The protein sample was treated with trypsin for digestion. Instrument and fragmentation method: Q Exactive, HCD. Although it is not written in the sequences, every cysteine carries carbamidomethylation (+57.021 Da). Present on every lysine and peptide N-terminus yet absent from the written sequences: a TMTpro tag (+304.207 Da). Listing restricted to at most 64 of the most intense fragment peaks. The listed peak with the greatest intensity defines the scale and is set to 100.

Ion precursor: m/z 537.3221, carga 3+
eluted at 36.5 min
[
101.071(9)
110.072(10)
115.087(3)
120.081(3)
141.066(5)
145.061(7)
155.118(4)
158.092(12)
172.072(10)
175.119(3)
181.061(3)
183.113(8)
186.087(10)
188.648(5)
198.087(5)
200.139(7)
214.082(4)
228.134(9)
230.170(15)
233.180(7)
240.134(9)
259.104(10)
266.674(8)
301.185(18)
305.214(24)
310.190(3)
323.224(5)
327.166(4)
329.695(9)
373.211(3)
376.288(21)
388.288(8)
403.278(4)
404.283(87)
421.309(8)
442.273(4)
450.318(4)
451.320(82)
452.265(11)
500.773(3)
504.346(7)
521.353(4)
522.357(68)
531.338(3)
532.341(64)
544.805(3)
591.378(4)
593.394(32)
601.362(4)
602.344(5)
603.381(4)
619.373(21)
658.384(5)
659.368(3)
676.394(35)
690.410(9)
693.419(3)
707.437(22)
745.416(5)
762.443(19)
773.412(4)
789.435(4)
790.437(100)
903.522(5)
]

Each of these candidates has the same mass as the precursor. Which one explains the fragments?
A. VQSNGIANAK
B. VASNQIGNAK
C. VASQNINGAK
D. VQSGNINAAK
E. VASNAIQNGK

D (VQSGNINAAK).

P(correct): 99%
Assignments:
m/z 451.320: y1
m/z 522.357: y2
m/z 593.394: y3
m/z 707.437: y4
m/z 404.283: b1
m/z 532.341: b2
m/z 619.373: b3
m/z 676.394: b4
m/z 790.437: b5
m/z 903.522: b6
m/z 690.410: y4-NH3
m/z 601.362: b3-H2O
m/z 602.344: b3-NH3
m/z 658.384: b4-H2O
m/z 659.368: b4-NH3
m/z 773.412: b5-NH3
m/z 376.288: a1
m/z 504.346: a2
m/z 591.378: a3
m/z 762.443: a5
m/z 145.061: internal-SG
m/z 158.092: internal-NA-CO
m/z 172.072: internal-GN
m/z 186.087: internal-NA
m/z 200.139: internal-NI-CO
m/z 228.134: internal-NI
m/z 259.104: internal-SGN
m/z 101.071: imm(Q)
m/z 305.214: tag ion